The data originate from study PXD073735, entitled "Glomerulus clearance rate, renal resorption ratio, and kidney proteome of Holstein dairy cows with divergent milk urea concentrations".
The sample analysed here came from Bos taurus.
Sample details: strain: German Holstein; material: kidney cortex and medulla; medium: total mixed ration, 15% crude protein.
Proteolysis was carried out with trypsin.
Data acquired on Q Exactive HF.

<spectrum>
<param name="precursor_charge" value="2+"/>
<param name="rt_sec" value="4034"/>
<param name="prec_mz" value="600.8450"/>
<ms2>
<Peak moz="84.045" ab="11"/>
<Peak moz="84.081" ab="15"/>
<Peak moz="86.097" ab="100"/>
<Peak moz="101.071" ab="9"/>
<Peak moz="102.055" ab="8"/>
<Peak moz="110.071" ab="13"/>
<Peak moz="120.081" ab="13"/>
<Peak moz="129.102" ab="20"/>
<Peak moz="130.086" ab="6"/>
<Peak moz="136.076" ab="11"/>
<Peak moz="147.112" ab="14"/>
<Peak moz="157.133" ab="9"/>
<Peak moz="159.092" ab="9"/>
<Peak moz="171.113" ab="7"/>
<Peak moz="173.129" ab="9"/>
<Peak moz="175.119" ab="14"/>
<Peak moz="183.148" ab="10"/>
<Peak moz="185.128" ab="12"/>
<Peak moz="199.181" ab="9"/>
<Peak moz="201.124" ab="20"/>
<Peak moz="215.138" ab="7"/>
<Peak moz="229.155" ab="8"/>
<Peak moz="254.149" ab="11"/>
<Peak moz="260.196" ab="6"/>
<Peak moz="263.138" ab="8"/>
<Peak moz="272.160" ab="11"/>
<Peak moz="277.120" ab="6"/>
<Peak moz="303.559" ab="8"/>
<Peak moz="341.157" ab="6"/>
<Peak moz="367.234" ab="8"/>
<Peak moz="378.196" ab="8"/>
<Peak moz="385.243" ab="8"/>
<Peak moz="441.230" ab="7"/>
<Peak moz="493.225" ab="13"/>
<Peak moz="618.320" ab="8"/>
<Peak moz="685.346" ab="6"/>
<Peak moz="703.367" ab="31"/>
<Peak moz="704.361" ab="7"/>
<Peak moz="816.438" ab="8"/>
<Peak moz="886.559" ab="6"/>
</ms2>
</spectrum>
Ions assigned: 147.112 is y1 +K, 378.196 is y4 +SGS, 493.225 is y5 +N(deam), 703.367 is y7 +PI, 816.438 is y8 +L, 185.128 is b2 +IA, 272.160 is b3 +S, 385.243 is b4 +L, 129.102 is y1-H2O, 130.086 is y1-NH3, 685.346 is y7-H2O, 254.149 is b3-H2O, 367.234 is b4-H2O, 157.133 is a2, 173.129 is internal SL-CO, 201.124 is internal SL, 84.081 is K-NH3 immonium, 86.097 is L/I immonium
Top candidate: IASLLPIN(deam)SGSK
Assignment confidence: 98%
Modifications: deamidation on N8; Elemental formula: C53H93N13O18; Calculated monoisotopic mass: 1199.6762 Da; Cleavages seen: 7 of 11; Protein match: Sorting nexin-1 (SNX1, Q05B62); Position in protein: 62-73; Taxon: Bos taurus; Neutral mass: 1199.675 Da